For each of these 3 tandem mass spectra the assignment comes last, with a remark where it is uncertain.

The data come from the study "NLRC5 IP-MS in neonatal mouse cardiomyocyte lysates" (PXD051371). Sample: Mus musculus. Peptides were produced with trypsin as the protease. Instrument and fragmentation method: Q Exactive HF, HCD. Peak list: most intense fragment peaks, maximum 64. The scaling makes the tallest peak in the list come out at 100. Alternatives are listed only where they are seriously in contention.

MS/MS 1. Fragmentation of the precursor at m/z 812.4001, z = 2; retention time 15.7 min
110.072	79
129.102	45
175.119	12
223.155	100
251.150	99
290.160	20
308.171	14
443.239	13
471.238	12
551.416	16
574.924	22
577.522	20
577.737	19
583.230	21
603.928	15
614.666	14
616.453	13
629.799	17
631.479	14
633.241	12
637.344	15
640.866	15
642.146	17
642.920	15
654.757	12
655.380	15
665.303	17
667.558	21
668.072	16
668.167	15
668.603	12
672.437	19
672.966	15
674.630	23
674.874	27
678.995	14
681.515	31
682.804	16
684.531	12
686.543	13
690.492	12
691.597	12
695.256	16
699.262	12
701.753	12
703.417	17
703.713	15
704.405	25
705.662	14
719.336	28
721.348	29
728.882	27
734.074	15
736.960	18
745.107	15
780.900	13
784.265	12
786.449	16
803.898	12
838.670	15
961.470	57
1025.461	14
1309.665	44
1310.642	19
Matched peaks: 175.12 y1 +R; 1025.46 y8; 251.15 b2 +HL; 308.17 b3 +G; 471.24 b4 +Y; 961.47 y8-CH4SO; 290.16 b3-H2O; 223.16 a2; 443.24 a4; 803.90 prec-NH3²⁺; 110.07 immonium H
Match: HLGYKPEEYKM[Oxidation]GR
ID confidence: very likely, 90%
Runners-up: none close
Theoretical neutral mass: 1622.7875 Da
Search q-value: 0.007

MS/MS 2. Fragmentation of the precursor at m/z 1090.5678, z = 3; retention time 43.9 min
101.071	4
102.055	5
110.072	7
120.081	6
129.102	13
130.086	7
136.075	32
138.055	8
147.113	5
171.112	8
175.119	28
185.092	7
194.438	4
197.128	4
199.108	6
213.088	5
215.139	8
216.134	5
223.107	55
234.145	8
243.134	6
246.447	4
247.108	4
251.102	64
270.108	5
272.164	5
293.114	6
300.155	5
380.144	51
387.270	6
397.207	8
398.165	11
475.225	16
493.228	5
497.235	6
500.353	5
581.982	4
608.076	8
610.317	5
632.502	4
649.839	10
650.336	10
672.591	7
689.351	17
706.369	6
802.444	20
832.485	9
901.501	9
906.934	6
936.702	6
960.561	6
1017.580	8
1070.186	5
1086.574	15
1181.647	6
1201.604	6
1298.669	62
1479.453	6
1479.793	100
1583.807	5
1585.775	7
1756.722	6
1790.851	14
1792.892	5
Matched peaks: no ion series assigned
Match: none found

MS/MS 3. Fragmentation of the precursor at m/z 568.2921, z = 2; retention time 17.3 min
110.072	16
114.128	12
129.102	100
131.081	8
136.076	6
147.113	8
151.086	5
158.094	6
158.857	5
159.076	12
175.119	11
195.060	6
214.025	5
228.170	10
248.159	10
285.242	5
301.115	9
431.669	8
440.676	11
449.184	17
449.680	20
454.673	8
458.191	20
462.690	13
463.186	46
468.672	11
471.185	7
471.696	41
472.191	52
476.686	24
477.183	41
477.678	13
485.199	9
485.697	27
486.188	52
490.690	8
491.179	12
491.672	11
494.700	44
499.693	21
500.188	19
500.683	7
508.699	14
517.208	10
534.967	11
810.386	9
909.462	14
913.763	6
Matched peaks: no ion series assigned
Match: no confident match